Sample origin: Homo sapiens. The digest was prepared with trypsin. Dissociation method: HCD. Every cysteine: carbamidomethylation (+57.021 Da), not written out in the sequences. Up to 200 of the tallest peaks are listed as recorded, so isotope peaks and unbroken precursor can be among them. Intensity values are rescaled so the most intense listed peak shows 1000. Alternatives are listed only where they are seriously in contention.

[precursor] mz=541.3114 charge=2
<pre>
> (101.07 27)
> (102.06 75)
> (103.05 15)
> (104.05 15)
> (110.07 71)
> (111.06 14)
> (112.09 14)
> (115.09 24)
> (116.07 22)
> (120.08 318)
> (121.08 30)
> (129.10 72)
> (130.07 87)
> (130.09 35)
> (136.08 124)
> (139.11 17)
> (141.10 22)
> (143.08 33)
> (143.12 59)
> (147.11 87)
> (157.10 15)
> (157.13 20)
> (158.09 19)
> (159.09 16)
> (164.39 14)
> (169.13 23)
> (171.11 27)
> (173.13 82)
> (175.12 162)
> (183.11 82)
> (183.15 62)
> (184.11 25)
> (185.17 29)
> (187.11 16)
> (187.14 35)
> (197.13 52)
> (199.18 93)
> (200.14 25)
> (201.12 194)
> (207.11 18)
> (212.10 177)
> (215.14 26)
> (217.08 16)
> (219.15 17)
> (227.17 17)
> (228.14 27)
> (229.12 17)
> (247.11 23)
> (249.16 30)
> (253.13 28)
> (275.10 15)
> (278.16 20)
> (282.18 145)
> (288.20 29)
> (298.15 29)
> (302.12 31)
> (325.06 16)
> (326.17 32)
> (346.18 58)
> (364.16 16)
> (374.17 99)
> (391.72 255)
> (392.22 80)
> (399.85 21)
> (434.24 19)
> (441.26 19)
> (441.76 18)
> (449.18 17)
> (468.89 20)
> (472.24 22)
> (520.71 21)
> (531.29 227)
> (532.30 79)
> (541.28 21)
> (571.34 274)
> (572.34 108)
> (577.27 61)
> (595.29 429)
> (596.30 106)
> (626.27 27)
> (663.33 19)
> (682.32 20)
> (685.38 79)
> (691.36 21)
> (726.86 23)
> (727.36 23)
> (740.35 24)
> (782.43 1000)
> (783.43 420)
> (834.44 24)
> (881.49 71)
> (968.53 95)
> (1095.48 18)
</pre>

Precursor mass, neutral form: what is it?
Taking the proton mass 1.00728 off the m/z and then multiplying by 2 gives 1080.608 Da.

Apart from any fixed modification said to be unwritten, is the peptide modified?
Nope.

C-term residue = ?
R, arginine.

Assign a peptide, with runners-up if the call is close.
#1 LSVPNPWIR	0.99

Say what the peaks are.
- 782.43: y6
- 783.43: y6 M+1
- 571.34: y4
- 391.72: y6(2+)
- 201.12: b2
- 212.10: internal-PN
- 175.12: y1
- 282.18: b3-H2O
- 572.34: y4 M+1
- 968.53: y8
- 173.13: a2
- 183.11: b2-H2O
- 392.22: y6(2+) M+1
- 685.38: y5
- 881.49: y7
- 197.13: internal-VP
- 288.20: y2
- 184.11: internal-PN-CO
- 169.13: internal-VP-CO
- 441.26: y7(2+)
- 158.09: y1-NH3
- 441.76: y7(2+) M+1
- 187.11: internal-SV
- 159.09: W immonium
- 112.09: R-NH3 immonium

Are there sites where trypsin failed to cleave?
No.

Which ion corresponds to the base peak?
That's y6 at m/z 782.43, in other words the last 6 residues (PNPWIR), charge 1+.